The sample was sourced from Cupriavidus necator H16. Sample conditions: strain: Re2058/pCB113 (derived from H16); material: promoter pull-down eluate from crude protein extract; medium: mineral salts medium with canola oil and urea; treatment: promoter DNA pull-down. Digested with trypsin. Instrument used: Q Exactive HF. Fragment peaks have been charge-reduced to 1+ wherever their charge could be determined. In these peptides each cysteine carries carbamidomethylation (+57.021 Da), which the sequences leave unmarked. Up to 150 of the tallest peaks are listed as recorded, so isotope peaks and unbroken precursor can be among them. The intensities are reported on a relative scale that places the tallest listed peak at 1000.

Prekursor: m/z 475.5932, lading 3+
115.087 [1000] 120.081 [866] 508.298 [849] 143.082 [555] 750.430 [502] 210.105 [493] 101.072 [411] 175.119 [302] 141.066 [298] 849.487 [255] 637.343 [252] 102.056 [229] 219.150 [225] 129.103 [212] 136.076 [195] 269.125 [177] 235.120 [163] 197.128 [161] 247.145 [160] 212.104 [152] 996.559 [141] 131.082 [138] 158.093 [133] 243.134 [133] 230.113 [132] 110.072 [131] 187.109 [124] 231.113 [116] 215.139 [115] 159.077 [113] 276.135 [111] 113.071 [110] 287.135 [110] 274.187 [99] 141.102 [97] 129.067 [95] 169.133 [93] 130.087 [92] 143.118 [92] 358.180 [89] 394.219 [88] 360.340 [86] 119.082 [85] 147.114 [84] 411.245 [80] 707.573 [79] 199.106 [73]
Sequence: AAGTQFVIEPHVR
Confidence: confident
Monoisotopic mass: 1423.7572 Da
Precursor error: +0.4 ppm
Share of listed intensity explained: 78%
Backbone bonds with an ion: 9 of 12
Source protein: Glyoxalase (H16_B1267, Q0K1R7)
Protein's organism: Cupriavidus necator
Precursor neutral mass: 1423.758 Da
Order not fixed by the main ion series: G3-Q5
Fragment assignments:
175.119,y1
274.187,y2
411.245,y3
508.298,y4
637.343,y5
750.430,y6
849.487,y7
996.559,y8
143.082,b2
158.093,y1-NH3
394.219,y3-NH3
115.087,a2
129.067,int(AG)
131.082,int(GT-CO)
141.066,int(GT-H2O)
159.077,int(GT)
212.104,int(TQ-H2O)
215.139,int(IE-CO)
219.150,int(FV-CO)
230.113,int(TQ)
235.120,int(PH)
243.134,int(IE)
247.145,int(FV)
269.125,int(GTQ-H2O)
276.135,int(QF)
287.135,int(GTQ)
101.072,imm. Q
102.056,imm. E
110.072,imm. H
120.081,imm. F